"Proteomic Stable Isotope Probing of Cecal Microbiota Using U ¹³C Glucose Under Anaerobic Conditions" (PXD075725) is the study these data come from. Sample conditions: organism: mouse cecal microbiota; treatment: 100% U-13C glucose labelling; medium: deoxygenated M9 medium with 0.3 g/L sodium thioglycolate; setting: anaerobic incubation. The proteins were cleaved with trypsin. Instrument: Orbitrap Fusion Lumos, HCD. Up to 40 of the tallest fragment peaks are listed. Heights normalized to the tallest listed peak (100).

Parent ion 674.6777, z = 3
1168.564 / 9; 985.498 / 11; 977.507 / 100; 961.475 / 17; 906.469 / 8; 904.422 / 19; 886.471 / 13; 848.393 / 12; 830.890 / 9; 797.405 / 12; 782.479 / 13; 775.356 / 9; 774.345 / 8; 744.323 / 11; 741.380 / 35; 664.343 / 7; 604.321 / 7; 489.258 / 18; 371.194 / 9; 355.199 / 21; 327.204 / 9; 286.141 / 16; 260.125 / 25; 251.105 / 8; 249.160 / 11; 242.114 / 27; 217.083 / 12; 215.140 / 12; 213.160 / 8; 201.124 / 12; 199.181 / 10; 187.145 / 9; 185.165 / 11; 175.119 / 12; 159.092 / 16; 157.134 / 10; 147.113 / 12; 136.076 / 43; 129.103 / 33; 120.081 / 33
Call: KLDVDPEWANLPEEAPAK (confidence 0.60)
Neutral mass: 2021.011 Da
Assignments: 147.113 y(1); 741.380 y(7); 371.194 y(7)^2+; 797.405 b(7); 1168.564 b(10); 129.103 y(1)-H2O; 201.124 y(2)-NH3; 159.092 imm(W)
Likely also present: DGLVLDEPANFR (2+), giving 175.119 y(1); 286.141 b(3); 604.321 y(5); 848.393 y(7); 961.475 y(8)